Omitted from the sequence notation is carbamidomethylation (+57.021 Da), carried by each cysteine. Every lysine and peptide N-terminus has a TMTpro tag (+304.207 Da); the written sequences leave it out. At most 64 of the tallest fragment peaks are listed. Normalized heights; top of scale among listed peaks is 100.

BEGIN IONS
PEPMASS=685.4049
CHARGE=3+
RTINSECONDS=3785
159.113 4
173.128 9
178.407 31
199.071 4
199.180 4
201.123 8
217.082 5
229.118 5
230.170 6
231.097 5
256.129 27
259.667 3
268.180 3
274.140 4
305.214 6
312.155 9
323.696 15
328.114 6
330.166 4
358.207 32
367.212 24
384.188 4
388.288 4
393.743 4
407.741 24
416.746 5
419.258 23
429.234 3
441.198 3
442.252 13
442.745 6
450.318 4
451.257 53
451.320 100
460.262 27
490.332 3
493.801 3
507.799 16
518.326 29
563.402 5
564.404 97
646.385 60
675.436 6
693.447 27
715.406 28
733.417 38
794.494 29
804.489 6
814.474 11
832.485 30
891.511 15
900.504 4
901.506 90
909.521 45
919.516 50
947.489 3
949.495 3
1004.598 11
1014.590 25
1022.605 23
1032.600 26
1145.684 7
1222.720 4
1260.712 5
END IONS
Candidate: NVQSVSIIDTELK - 0.99
Modified residues: only the fixed ones; Chemical formula: C78[13C]14H158N18[15N]4O29; Theoretical neutral mass: 2053.1916 Da; Bonds covered: 12 of 12; Organism: Homo sapiens; Residues whose order the peaks leave open: none
Assignments: 173.128 is internal SI-CO; 199.071 is internal DT-H2O; 201.123 is internal SI; 217.082 is internal DT; 229.118 is internal ID; 231.097 is internal TE; 256.129 is internal SVS-H2O; 274.140 is internal SVS; 305.214 is intact tag; 312.155 is internal IDT-H2O; 330.166 is internal IDT; 419.258 is b1; 429.234 is internal SIID; 451.320 is y1; 490.332 is a2; 518.326 is b2; 564.404 is y2; 646.385 is b3; 675.436 is y3-H2O; 693.447 is y3; 715.406 is b4-H2O; 733.417 is b4; 794.494 is y4; 804.489 is a5; 814.474 is b5-H2O; 832.485 is b5; 891.511 is y5-H2O; 901.506 is b6-H2O; 909.521 is y5; 919.516 is b6; 1004.598 is y6-H2O; 1014.590 is b7-H2O; 1022.605 is y6; 1032.600 is b7; 1145.684 is b8; 1222.720 is y8; 1260.712 is b9

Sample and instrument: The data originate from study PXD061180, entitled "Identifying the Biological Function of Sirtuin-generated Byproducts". Sample organism: Homo sapiens. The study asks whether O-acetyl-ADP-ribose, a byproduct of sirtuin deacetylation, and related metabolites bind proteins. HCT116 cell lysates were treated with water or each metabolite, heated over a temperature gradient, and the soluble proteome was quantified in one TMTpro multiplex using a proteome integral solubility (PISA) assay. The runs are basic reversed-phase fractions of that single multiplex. Recorded for this sample: strain: HCT116; material: cell lysate; extract: soluble fraction after 48-58 °C heat gradient; multiplexed treatments: water control, O-acetyl-ADP-ribose, ADP-ribose, nicotinamide, NAD, AMP (1 mM each). Protein cleavage by trypsin. The mass spectrometer used was Orbitrap Fusion Lumos, with HCD as the fragmentation method.